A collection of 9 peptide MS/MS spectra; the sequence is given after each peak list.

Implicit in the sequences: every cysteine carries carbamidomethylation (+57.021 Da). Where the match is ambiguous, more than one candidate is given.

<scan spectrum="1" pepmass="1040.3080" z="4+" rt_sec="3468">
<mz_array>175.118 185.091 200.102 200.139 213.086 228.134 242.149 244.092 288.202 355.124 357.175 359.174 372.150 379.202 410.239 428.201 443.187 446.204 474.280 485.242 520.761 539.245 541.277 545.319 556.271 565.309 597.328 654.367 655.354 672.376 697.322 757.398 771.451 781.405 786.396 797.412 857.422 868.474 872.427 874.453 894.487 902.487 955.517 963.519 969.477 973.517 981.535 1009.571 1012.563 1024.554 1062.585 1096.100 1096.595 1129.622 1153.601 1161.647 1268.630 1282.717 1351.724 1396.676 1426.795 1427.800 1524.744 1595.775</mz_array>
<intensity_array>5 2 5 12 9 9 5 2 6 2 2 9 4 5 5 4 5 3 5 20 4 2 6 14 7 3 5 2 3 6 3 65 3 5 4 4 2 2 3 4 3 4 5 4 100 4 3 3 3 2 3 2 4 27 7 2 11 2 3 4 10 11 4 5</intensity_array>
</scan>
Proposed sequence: NLMSLLMAVRPSLPESGLLSVLQIAQQDLAPDPDAWLR
Match probability: 0.99
Theoretical neutral mass: 4157.2017 Da
Precursor error: +0.3 ppm
Explained intensity: 87%
Taxon: Homo sapiens
Peak annotations:
mz,ion
175.12,y1
185.09,PS internal
200.10,AQ internal
200.14,a2
213.09,PD internal
228.13,b2
242.15,LQ internal
244.09,QD internal
288.20,y2
357.18,QDL internal
359.17,b3
372.15,QQD internal
379.20,y6 2+
428.20,b4-H2O
443.19,AQQD internal
446.20,b4
474.28,y3
485.24,y8 2+
520.76,y9 2+
541.28,b5-H2O
545.32,y4
565.31,b10 2+
597.33,PESGLL internal
654.37,b6-H2O
655.35,b6-NH3
672.38,b6
757.40,y6
786.40,b7-NH3
857.42,b8-NH3
872.43,y7
874.45,b8
955.52,b18 2+
969.48,y8
973.52,b9
1096.10,b21-H2O 2+
1096.60,b21-NH3 2+
1129.62,b10
1153.60,y10
1161.65,b22 2+
1268.63,y11
1396.68,y12
1426.80,b13
1427.80,b13 isotope
1524.74,y13
1595.78,y14

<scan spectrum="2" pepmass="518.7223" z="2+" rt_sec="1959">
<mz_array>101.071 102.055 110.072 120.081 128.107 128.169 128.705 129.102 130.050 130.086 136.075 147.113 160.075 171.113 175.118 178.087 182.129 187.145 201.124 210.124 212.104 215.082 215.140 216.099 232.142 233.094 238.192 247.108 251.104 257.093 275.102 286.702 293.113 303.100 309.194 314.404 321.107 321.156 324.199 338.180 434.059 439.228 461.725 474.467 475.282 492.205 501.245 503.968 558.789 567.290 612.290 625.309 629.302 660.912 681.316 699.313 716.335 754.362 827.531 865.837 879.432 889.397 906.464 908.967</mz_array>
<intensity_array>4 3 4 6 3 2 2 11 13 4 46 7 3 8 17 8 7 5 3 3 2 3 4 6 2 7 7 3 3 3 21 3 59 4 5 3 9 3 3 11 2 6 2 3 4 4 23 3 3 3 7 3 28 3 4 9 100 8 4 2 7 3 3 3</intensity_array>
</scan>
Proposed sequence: (ac)-DYSQYYR
Match probability: 0.99
Theoretical neutral mass: 1035.4298 Da
Precursor error: +0.3 ppm
Explained intensity: 60%
Taxon: Homo sapiens
Peak annotations:
mz,ion
101.07,imm Q
130.05,a1
136.08,imm Y
175.12,y1
216.10,SQ internal
293.11,a2
303.10,b2-H2O
321.11,b2
321.16,y2-NH3
338.18,y2
501.25,y3
629.30,y4
699.31,y5-NH3
716.34,y5

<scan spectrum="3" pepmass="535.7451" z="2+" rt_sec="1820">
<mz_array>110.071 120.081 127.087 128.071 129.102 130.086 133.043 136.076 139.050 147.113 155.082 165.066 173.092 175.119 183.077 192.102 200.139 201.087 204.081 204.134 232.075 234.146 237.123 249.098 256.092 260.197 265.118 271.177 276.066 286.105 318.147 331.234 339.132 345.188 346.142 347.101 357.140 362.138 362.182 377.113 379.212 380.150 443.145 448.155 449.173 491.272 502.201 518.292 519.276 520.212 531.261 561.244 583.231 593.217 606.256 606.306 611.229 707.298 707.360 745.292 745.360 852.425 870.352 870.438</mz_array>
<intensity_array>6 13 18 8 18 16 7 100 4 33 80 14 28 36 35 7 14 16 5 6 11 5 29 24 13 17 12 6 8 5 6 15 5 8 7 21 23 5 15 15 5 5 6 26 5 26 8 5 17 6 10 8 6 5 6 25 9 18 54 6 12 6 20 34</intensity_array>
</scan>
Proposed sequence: (ac)-GTYTDCAIK
Match probability: 0.99
Theoretical neutral mass: 1069.4750 Da
Precursor error: +0.6 ppm
Explained intensity: 31%
Taxon: Homo sapiens
Peak annotations:
mz,ion
129.10,y1-H2O
130.09,y1-NH3
133.04,imm C(cam)
136.08,imm Y
147.11,y1
173.09,a2
183.08,b2-H2O
201.09,b2
260.20,y2
331.23,y3
346.14,b3-H2O
347.10,DCA internal
377.11,TDC internal

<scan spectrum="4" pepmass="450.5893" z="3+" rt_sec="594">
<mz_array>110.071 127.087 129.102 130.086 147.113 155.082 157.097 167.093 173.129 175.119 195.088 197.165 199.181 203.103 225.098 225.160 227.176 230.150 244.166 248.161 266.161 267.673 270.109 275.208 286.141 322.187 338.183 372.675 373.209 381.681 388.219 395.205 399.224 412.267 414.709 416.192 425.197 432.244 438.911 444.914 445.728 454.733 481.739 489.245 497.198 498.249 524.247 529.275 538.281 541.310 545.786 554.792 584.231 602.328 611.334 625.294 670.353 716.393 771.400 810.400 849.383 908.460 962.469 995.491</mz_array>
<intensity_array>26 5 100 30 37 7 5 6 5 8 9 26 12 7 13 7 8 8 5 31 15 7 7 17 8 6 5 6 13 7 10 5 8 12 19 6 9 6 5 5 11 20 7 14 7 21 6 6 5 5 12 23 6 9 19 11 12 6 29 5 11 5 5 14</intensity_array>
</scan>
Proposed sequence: KILSHTEEHKK
Match probability: 0.99
Theoretical neutral mass: 1348.7463 Da
Precursor error: -0.2 ppm
Explained intensity: 64%
Taxon: Homo sapiens
Peak annotations:
mz,ion
110.07,imm H
129.10,y1-H2O
130.09,y1-NH3
147.11,y1
199.18,IL-CO internal
225.10,SH internal
225.16,b2-NH3
227.18,IL internal
266.16,HK internal
275.21,y2
338.18,LSH internal
395.21,EHK internal
412.27,y3
444.91,prec-NH3 3+
445.73,y7-H2O 2+
454.73,y7 2+
489.25,y8-H2O 2+
497.20,HTEE internal
498.25,y8 2+
524.25,EEHK internal
529.28,b9-H2O 2+
538.28,b9 2+
541.31,y4
545.79,y9-H2O 2+
554.79,y9 2+
602.33,b10 2+
611.33,y10 2+
670.35,y5
771.40,y6
908.46,y7
995.49,y8

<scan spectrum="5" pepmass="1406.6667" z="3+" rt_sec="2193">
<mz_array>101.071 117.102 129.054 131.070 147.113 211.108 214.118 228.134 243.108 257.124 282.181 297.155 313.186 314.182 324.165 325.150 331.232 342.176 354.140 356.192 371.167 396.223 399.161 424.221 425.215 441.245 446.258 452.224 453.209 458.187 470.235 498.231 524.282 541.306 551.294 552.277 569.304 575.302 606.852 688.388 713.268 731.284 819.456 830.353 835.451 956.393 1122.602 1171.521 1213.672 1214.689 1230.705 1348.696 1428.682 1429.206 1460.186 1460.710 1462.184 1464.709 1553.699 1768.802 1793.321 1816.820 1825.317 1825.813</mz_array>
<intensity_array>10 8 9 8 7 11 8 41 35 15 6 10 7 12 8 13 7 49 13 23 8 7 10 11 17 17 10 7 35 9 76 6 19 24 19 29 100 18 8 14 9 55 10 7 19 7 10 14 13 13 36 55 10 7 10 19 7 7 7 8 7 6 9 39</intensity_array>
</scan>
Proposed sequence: VQQNVPSGTDTGDPQSKPLGDWAAGTM(ox)DPESSIFIEDAIK
Match probability: 0.90
Theoretical neutral mass: 4216.9747 Da
Precursor error: +0.9 ppm
Explained intensity: 59%
Taxon: Homo sapiens
Peak annotations:
mz,ion
101.07,imm Q
147.11,y1
211.11,b2-NH3
214.12,NV internal
228.13,b2
243.11,QN internal
257.12,QQ internal
313.19,SKP internal
331.23,y3
342.18,QNV internal
356.19,b3
371.17,QQN internal
441.25,PQSK internal
446.26,y4
452.22,b4-H2O
453.21,b4-NH3
458.19,PSGTD internal
470.24,b4
541.31,a5
551.29,b5-H2O
552.28,b5-NH3
569.30,b5
575.30,y5
688.39,y6
835.45,y7
1122.60,y10
1348.70,y12
1816.82,y35-NH3 2+

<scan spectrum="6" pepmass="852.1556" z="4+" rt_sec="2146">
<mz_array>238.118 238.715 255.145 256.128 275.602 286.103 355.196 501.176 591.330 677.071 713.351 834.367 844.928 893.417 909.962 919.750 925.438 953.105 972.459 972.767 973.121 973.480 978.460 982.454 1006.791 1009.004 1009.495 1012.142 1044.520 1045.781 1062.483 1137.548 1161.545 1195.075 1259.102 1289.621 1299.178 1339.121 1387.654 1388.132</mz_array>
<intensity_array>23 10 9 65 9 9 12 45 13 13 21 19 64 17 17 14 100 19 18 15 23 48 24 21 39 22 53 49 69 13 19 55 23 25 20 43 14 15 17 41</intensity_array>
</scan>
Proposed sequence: ATTVTGTPCQDWAAQEPHRHSIFTPETNPR
Match probability: 0.90
Theoretical neutral mass: 3404.5956 Da
Precursor error: -0.7 ppm
Explained intensity: 51%
Taxon: Homo sapiens
Peak annotations:
mz,ion
255.15,y2-NH3
256.13,b3-H2O
355.20,b4-H2O
501.18,PCQD internal
713.35,y6
844.93,y14 2+
925.44,y23 3+
973.48,y16 2+
1009.00,y17 2+
1044.52,y18 2+
1137.55,y19 2+
1195.08,y20 2+
1259.10,y21 2+
1339.12,y22 2+
1387.65,y23 2+

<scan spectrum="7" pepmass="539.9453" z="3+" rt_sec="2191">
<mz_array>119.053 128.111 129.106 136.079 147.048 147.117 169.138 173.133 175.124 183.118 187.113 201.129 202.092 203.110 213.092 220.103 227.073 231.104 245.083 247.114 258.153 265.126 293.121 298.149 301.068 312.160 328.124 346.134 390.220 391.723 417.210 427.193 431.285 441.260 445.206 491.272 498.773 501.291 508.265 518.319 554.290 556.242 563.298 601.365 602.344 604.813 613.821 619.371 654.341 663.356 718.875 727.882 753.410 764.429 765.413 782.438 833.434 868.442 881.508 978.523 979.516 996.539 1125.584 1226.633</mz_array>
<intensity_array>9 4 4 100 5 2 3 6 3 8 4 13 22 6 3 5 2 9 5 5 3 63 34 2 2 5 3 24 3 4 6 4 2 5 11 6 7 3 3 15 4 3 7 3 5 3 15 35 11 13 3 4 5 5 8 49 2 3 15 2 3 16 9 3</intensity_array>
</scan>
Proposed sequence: YEVTEDVYTSRKK
Match probability: 0.99
Theoretical neutral mass: 1616.8046 Da
Precursor error: +5.8 ppm
Explained intensity: 29%
Taxon: Homo sapiens
Peak annotations:
mz,ion
391.72,y6 2+
441.26,y7 2+
498.77,y8 2+
554.29,y9-H2O 2+
563.30,y9 2+
601.37,y5-H2O
604.81,y10-H2O 2+
613.82,y10 2+
654.34,y11-H2O 2+
663.36,y11 2+
718.88,y12-H2O 2+
727.88,y12 2+
764.43,y6-H2O
765.41,y6-NH3
782.44,y6
881.51,y7
978.52,y8-H2O
979.52,y8-NH3
996.54,y8
1125.58,y9
1226.63,y10

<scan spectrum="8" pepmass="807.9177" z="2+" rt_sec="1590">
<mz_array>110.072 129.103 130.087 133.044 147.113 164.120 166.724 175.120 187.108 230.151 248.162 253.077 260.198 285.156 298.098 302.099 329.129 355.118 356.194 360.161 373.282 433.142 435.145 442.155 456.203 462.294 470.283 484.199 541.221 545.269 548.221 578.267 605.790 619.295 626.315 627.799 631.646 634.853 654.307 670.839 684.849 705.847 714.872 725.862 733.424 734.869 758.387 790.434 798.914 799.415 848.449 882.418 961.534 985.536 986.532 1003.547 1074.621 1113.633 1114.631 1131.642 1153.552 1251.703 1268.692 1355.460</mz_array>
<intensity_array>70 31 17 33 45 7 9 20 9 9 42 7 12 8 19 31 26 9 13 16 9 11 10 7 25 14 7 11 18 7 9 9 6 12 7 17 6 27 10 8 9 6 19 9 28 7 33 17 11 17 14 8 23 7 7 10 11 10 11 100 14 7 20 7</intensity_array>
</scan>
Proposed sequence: VSCHGLLDRDTLTK
Match probability: 0.99
Theoretical neutral mass: 1613.8195 Da
Precursor error: +0.8 ppm
Explained intensity: 73%
Taxon: Homo sapiens
Peak annotations:
mz,ion
110.07,imm H
129.10,y1-H2O
130.09,y1-NH3
133.04,imm C(cam)
147.11,y1
187.11,b2
230.15,y2-H2O
248.16,y2
298.10,CH internal
329.13,b3-H2O
355.12,CHG internal
442.16,SCHG internal
456.20,a4
462.29,y4
484.20,b4
541.22,b5
626.32,a6
627.80,b11 2+
634.85,y11 2+
654.31,b6
714.87,y12 2+
725.86,b13-H2O 2+
733.42,y6
734.87,b13 2+
758.39,y13 2+
798.91,prec-H2O 2+
799.42,prec-NH3 2+
848.45,y7
882.42,b8
961.53,y8
1074.62,y9
1113.63,y10-H2O
1114.63,y10-H2O isotope
1131.64,y10
1153.55,b10
1268.69,y11

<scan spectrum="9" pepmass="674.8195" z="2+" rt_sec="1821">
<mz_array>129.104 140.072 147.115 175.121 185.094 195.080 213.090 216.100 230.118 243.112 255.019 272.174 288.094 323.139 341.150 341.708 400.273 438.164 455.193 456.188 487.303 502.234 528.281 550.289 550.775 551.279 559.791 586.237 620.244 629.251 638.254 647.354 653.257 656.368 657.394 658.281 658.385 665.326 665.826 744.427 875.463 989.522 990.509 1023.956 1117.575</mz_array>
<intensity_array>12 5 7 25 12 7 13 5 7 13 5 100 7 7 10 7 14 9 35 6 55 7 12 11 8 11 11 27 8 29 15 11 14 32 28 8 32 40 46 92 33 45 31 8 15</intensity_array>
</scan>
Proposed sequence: ETQNMAWSKPR isolated at M+1
Match probability: 0.90
Theoretical neutral mass: 1346.6401 Da
Explained intensity: 68%
Taxon: Homo sapiens
Peak annotations:
mz,ion
175.12,y1
213.09,b2-H2O
230.12,TQ internal
243.11,QN internal
272.17,y2
341.15,b3-H2O
400.27,y3
455.19,b4-H2O
487.30,y4
550.29,y9-H2O 2+
550.78,y9-NH3 2+
551.28,y9-NH3 2+ isotope
586.24,b5-H2O
656.37,y5-NH3
665.33,prec-H2O 2+
665.83,prec-NH3 2+
744.43,y6
875.46,y7
989.52,y8
1117.58,y9

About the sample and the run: This one is from Homo sapiens. Digestion of the proteins employed trypsin. For these spectra the fragmentation method was HCD.